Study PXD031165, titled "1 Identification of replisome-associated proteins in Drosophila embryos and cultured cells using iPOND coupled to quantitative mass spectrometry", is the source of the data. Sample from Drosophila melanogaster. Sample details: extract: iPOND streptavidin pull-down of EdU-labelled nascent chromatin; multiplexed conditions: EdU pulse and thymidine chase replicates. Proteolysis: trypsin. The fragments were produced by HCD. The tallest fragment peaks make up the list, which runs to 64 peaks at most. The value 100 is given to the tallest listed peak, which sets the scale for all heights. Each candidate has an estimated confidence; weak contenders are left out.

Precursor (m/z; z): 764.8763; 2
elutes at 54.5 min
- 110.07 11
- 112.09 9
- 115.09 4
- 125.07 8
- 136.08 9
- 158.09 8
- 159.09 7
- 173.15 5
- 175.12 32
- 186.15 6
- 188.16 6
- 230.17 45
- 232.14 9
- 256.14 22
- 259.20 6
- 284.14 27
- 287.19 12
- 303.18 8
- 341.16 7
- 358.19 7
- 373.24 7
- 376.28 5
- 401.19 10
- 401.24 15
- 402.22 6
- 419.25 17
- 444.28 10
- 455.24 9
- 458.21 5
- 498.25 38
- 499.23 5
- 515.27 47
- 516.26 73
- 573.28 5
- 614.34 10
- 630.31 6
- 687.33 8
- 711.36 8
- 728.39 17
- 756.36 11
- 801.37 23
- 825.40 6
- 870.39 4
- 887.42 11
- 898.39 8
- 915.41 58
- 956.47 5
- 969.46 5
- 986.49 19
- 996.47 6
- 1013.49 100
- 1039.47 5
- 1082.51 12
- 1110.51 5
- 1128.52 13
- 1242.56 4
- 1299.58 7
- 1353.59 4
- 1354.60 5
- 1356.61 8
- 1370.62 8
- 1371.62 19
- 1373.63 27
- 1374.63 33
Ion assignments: 175.12 y1, 232.14 y2, 515.27 y4, 614.34 y5, 728.39 y6, 956.47 y9, 1013.49 y10, 1128.52 y11, 1242.56 y12, 287.19 b1, 401.24 b2, 516.26 b3, 573.28 b4, 630.31 b5, 687.33 b6, 801.37 b7, 915.41 b8, 158.09 y1-NH3, 401.19 y3-NH3, 711.36 y6-NH3, 825.40 y7-NH3, 498.25 b3-H2O, 898.39 b8-NH3, 996.47 b9-H2O, 259.20 a1, 373.24 a2, 887.42 a8, 756.36 precursor-NH3++, 256.14 int PW-CO, 284.14 int PW, 341.16 int PWG, 112.09 imm. R-NH3, 159.09 imm. W, 230.17 whole tag
Ranking: {"(+229.16)-GNN(+0.98)GGGNNVPWGR": 0.99}
Modifications: a TMT 6/10/11-plex tag on the N-terminus and deamidation on N3 | Monoisotopic mass: 1527.7381 Da | Mass error: -0.1 ppm | Matched intensity: 70% | Cleavages seen: 11 of 12 | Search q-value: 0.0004 | Protein match: Protein no-on-transient A (nonA, Q04047) | Organism: Drosophila melanogaster | Neutral mass: 1527.738 Da